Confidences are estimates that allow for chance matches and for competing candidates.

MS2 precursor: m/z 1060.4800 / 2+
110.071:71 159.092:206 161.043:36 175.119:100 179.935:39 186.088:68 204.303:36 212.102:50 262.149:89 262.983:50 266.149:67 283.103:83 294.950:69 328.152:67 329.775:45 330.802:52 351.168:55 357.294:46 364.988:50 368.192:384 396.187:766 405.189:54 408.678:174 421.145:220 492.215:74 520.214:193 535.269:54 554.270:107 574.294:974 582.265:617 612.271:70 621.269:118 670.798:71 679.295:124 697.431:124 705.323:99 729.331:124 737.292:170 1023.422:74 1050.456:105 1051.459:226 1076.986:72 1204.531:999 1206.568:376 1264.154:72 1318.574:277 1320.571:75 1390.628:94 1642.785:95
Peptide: (ac)-QNLWFANPGGSNSMPSQSR (confidence 90%)
Modifications: acetylation on the N-terminus | Formula: C90H134N28O30S | Theoretical neutral mass: 2118.9541 Da | Cleavages seen: 6 of 18 | Organism: Homo sapiens
Ion assignments:
110.071 71 ?
159.092 206 W immonium
161.043 36 ?
175.119 100 y1
179.935 39 ?
186.088 68 ?
204.303 36 ?
212.102 50 int PGG
262.149 89 y2
262.983 50 ?
266.149 67 ?
283.103 83 ?
294.950 69 ?
328.152 67 ?
329.775 45 ?
330.802 52 ?
351.168 55 ?
357.294 46 ?
364.988 50 ?
368.192 384 ?
396.187 766 ?
405.189 54 int WFA
408.678 174 ?
421.145 220 ?
492.215 74 ?
520.214 193 ?
535.269 54 ?
554.270 107 ?
574.294 974 y5
582.265 617 ?
612.271 70 ?
621.269 118 ?
670.798 71 ?
679.295 124 ?
697.431 124 ?
705.323 99 ?
729.331 124 ?
737.292 170 ?
1023.422 74 ?
1050.456 105 y10
1051.459 226 ?
1076.986 72 ?
1204.531 999 y12
1206.568 376 ?
1264.154 72 ?
1318.574 277 y13
1320.571 75 ?
1390.628 94 ?
1642.785 95 ?

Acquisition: Sampled organism(s): Homo sapiens. Peptides were generated by digestion with trypsin. Which fragmentation method? HCD.